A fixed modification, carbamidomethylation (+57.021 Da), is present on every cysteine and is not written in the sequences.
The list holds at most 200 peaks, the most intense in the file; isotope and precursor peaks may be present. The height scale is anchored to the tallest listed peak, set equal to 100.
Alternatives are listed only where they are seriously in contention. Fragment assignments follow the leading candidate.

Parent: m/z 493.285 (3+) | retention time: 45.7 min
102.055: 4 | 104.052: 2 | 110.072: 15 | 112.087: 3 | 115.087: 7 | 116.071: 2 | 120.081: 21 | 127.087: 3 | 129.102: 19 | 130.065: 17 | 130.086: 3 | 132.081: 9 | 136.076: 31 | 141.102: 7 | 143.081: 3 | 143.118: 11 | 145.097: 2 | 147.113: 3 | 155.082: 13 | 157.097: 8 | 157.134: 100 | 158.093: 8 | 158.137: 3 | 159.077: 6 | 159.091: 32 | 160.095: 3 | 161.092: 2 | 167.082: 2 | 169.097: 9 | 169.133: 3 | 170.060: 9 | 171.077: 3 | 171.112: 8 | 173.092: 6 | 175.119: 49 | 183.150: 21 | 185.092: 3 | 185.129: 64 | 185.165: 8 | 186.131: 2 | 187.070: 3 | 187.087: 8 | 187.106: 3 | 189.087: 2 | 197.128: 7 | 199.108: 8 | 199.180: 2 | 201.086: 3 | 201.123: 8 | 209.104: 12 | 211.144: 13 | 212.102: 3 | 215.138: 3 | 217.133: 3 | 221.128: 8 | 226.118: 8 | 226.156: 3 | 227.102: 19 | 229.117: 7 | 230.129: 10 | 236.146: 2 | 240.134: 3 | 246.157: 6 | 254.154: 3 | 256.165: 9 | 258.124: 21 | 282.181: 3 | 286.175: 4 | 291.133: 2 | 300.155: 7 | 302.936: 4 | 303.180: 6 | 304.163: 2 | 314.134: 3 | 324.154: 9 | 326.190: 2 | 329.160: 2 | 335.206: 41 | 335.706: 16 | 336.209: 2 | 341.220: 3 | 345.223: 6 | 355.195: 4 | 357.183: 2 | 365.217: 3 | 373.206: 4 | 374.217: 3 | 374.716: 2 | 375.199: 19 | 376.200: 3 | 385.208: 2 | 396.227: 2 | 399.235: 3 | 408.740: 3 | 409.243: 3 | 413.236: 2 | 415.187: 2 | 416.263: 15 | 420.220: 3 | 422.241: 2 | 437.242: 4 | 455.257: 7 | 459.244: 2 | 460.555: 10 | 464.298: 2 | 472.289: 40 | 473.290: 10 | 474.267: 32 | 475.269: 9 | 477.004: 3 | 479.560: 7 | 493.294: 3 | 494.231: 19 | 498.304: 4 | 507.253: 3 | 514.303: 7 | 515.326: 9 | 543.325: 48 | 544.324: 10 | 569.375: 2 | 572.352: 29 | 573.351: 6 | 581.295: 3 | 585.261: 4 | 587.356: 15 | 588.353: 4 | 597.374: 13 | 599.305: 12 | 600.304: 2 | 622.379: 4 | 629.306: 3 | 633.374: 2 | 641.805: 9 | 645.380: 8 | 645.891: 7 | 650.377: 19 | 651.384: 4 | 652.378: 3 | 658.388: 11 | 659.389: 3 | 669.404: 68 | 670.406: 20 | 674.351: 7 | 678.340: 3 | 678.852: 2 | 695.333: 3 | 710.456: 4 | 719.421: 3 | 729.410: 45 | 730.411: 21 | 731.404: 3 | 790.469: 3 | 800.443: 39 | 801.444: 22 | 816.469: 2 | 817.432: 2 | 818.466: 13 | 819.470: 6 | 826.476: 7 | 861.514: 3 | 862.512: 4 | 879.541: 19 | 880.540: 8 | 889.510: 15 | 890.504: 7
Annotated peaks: 175.119 y(1) +R, 345.223 y(3) +AV, 416.263 y(4) +A, 515.326 y(5) +V, 572.352 y(6) +G, 669.404 y(7) +P, 335.206 y(7)++, 879.541 y(9) +PL, 185.129 b(2) +AI, 286.175 b(3) +T, 373.206 b(4) +S, 599.305 b(6) +PE, 158.093 y(1)-NH3, 399.235 y(4)-NH3, 498.304 y(5)-NH3, 652.378 y(7)-NH3, 862.512 y(9)-NH3, 355.195 b(4)-H2O, 581.295 b(6)-H2O, 678.340 b(7)-H2O, 157.134 a(2), 314.134 int. SPE, 324.154 int. PEP, 341.220 int. VAAV, 365.217 int. PLPG, 396.227 int. PGVAA, 437.242 int. PEPL, 102.055 E immonium, 112.087 R-NH3 immonium, 158.137 a(2) 13C, 186.131 b(2) 13C, 335.706 y(7)++ 13C, 336.209 y(7)++ 13C2, 573.351 y(6) 13C, 600.304 b(6) 13C, 670.406 y(7) 13C, 880.540 y(9) 13C
Interpretation: AITSPEPLPGVAAVR, probability 0.99
Elemental formula: C66H112N18O20
Calculated mass: 1476.8300 Da
Intensity explained: 33%
Bond coverage: 10 of 14
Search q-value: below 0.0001
Protein: Trehalose 6-phosphate phosphatase (otsB, Q0RB68)
Precursor neutral mass: 1476.833 Da
Residues whose order the peaks leave open: A1-I2, P5-E6, P7-L8, A13-V14

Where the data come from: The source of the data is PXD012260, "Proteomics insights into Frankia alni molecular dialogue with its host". Material from Frankia alni ACN14a was analysed. Proteins were digested with trypsin. The instrument was Q Exactive.